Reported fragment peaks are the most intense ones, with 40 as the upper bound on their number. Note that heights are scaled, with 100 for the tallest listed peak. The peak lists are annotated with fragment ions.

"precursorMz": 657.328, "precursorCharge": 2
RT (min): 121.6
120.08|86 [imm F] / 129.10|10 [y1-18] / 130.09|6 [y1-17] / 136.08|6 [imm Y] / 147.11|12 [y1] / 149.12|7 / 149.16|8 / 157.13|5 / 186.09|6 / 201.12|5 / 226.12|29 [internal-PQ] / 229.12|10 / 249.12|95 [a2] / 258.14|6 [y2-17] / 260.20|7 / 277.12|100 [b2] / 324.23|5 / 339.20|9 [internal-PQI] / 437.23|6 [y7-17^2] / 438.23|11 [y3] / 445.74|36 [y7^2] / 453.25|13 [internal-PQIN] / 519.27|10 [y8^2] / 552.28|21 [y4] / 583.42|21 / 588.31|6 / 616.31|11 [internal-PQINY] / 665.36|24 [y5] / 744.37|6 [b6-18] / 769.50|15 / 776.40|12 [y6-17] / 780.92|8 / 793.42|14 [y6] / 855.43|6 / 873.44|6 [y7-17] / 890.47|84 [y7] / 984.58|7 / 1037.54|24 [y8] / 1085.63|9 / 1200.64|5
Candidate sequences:
#1 FEFPQINYQK | confident, 99%
Molecular formula: C63H88N14O17; Monoisotopic mass: 1312.6452 Da; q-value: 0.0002; Protein's organism: Homo sapiens; Observed mass: 1312.641 Da; Cleavage: one end was not made by the enzyme; Order not fixed by the main ion series: F1-E2, Y8-Q9

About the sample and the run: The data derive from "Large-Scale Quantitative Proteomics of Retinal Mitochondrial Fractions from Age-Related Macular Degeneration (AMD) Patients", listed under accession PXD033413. The sample under study is from Homo sapiens. Sample details: material: retinal pigment epithelium, organelle-enriched fraction; clinical group: no AMD (Minnesota Grading System stage 1). The enzyme used for digestion was trypsin. The peptides were measured on Orbitrap Fusion Lumos.